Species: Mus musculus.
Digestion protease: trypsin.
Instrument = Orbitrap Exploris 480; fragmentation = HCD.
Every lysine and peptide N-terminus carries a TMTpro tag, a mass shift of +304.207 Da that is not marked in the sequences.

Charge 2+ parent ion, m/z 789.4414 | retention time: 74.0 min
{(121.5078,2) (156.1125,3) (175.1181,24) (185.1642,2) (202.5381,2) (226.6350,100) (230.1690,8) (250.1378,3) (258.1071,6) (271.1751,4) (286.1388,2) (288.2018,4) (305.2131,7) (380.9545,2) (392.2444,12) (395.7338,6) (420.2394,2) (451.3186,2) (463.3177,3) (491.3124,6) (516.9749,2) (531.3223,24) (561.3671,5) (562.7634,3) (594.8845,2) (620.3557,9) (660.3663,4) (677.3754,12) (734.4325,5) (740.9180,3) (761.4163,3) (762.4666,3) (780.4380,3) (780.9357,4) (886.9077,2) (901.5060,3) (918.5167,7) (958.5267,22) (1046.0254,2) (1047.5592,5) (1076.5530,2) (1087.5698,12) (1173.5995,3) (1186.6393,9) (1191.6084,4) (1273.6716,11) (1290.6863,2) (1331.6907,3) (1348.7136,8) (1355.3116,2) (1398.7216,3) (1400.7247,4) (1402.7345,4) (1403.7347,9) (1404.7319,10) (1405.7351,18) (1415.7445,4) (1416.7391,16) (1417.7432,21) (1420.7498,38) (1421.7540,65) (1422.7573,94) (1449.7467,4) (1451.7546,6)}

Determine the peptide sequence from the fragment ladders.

The neutral mass calculated from the precursor m/z 789.4414 and charge 2+ is 1576.868 Da.

y series, read from the C-terminus, starting from water plus a proton (19.018):
y1 175.1181: +156.1003 = R
y2 288.2018: +113.0837 = L/I
y? 531.3223: +243.1205 = a gap that could be G + W, or R + S
y? 660.3663: +129.0440 = E
y? 901.5060: +241.1397 = a gap that could be L/I + Q
y? 958.5267: +57.0207 = G
y? 1087.5698: +129.0431 = E
y? 1186.6393: +99.0695 = V
From: last y ion; to: whole peptide (MH+); difference: 391.24 = S with the terminal +304.21

b series, read from the N-terminus, beginning at a proton (1.007):
b1 392.2444: +391.2371 = S with the terminal +304.21
b2 491.3124: +99.0680 = V
b3 620.3557: +129.0433 = E
b4 677.3754: +57.0197 = G
b6 918.5167: +241.1413 = a gap that could be L/I + Q
b7 1047.5592: +129.0425 = E
b9 1191.6084: +144.0492 = a gap that could be G + S
b10 1290.6863: +99.0779 = V
The whole peptide (MH+ - H2O) lies 269.18 above the last b ion, matching a gap that could be L/I + R

Putting the steps together: SVEG[gap 241.1413]E[gap 144.0492]VLR. This is not a full sequence. I and L are not distinguished.

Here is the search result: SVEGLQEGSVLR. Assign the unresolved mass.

241.1413 Da is LQ, whose residues add up to 241.143.
144.0492 Da is GS, whose residues add up to 144.053.
Its calculated mass is 1576.875 Da, and the precursor gives 1576.868.

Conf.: 0.99
Peak labels: 175.1181 y1; 271.1751 y2-NH3; 286.1388 internal VEG; 288.2018 y2; 305.2131 tag ion; 392.2444 b1; 463.3177 a2; 491.3124 b2; 531.3223 y5; 620.3557 b3; 660.3663 y6; 677.3754 b4; 780.4380 prec-H2O++; 780.9357 prec-H2O++ isotope; 901.5060 y8; 918.5167 b6; 958.5267 y9; 1047.5592 b7; 1087.5698 y10; 1173.5995 b9-H2O; 1186.6393 y11; 1191.6084 b9; 1290.6863 b10